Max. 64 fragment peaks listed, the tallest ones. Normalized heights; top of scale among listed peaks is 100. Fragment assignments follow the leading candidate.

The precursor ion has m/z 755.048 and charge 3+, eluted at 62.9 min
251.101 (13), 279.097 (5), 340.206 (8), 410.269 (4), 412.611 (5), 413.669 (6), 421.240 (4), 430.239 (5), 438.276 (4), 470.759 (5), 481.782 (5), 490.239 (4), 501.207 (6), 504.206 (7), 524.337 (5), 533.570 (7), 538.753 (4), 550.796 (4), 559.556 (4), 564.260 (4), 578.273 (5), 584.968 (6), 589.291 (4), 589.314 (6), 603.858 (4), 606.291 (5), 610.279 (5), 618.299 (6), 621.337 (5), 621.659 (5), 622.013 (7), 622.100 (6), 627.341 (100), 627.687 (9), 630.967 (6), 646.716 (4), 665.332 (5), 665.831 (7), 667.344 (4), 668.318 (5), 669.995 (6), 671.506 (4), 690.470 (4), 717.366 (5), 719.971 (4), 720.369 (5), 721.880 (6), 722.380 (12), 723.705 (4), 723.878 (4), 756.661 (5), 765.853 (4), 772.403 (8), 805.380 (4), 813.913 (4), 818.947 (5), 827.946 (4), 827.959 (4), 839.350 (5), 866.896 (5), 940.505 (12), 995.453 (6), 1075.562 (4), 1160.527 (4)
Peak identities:
- y5, 717.37
- y8(2+) +DML, 538.75
- b2 +DY, 279.10
- b4 +PQ, 504.21
- a2, 251.10
Possible sequences:
- DYPQLVLPNFDMLYNH[Carbamidomethyl]VK 30%
Observed mass: 2262.122 Da

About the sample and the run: The sample was prepared from Homo sapiens. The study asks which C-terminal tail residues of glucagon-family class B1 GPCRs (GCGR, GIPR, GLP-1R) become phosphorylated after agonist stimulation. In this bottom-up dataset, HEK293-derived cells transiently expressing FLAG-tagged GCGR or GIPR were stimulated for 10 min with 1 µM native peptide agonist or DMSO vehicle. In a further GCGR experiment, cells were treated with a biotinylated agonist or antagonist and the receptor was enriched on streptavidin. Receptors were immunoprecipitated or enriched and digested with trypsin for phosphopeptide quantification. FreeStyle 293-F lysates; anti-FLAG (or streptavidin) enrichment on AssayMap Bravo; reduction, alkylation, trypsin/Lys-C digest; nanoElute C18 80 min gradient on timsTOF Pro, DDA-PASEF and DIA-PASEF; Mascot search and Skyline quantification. Conditions of this sample: strain: FreeStyle 293-F; material: cells; treatment: biotinylated GCGR agonist; dose: 1 µM; time: 10 min. Proteolysis: trypsin.